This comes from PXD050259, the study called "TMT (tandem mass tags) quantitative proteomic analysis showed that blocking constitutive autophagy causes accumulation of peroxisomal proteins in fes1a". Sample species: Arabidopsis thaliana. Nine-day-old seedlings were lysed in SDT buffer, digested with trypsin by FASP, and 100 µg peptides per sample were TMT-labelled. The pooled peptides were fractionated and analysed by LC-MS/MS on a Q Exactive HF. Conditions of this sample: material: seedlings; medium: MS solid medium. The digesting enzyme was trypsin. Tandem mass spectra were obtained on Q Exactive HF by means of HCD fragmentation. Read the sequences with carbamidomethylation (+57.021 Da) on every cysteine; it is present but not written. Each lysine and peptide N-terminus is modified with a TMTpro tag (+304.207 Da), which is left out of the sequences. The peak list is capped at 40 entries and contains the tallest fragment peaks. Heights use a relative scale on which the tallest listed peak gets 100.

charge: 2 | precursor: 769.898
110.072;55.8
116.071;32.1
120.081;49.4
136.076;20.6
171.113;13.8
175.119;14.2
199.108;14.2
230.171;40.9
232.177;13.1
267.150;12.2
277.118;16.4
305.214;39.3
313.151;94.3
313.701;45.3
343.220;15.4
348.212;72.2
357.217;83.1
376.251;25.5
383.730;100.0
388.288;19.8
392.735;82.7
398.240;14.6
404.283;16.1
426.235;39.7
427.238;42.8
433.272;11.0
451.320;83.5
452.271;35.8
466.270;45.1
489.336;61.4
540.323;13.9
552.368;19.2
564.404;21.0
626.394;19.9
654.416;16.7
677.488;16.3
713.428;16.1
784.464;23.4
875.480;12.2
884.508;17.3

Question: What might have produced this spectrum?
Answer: {"ALHSAFFETDP": "99%"}

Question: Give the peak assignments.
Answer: immonium H 110.072 | y1 116.071 | immonium F 120.081 | intact tag 305.214 | b1 376.251 | b5-H2O(2+) 383.730 | b5(2+) 392.735 | b6(2+) 466.270 | b2 489.336 | b3 626.394 | b4 713.428 | b5 784.464

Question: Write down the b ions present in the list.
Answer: b1, b2, b3, b4, b5 and b6.

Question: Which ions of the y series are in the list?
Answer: y1.

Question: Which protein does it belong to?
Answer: Aspartokinase 2, chloroplastic (AK2, O23653), residues 534 to 544.